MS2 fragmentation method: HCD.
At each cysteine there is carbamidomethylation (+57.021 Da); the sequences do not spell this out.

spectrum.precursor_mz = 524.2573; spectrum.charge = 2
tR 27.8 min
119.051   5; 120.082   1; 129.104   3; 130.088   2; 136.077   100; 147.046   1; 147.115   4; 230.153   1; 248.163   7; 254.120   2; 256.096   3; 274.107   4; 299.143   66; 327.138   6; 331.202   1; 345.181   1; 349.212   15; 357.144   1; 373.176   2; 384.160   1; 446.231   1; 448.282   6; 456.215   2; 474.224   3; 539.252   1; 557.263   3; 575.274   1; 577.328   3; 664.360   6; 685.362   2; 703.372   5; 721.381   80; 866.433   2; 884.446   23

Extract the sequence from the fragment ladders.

The precursor appears at m/z 524.2573 with charge 2+; its neutral mass is 1046.500 Da.

The y-ion series, read from the C-terminus, with a start of 19.018 (water plus a proton):
y1 147.115: +128.097 = K
y2 248.163: +101.048 = T
y3 349.212: +101.049 = T
y4 448.282: +99.070 = V
y5 577.328: +129.046 = E
y6 664.360: +87.032 = S
y7 721.381: +57.021 = G
y8 884.446: +163.065 = Y
The whole peptide (MH+) lies 163.06 above the last y ion, matching Y

The b-ion series, read from the N-terminus, with a start of 1.007 (one proton):
b2 327.138: +326.131 = a mass that would fit Y + Y
b3 384.160: +57.022 = G

Record: peptide YYGSEVTTK, matched; mass 1046.492 Da, calculated.

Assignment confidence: 99%
Peak assignments: 129.104 y1-H2O | 130.088 y1-NH3 | 136.077 imm. Y | 147.115 y1 | 230.153 y2-H2O | 248.163 y2 | 256.096 int. GSE-H2O | 274.107 int. GSE | 299.143 a2 | 327.138 b2 | 331.202 y3-H2O | 349.212 y3 | 373.176 int. GSEV | 384.160 b3 | 448.282 y4 | 577.328 y5 | 664.360 y6 | 703.372 y7-H2O | 721.381 y7 | 866.433 y8-H2O | 884.446 y8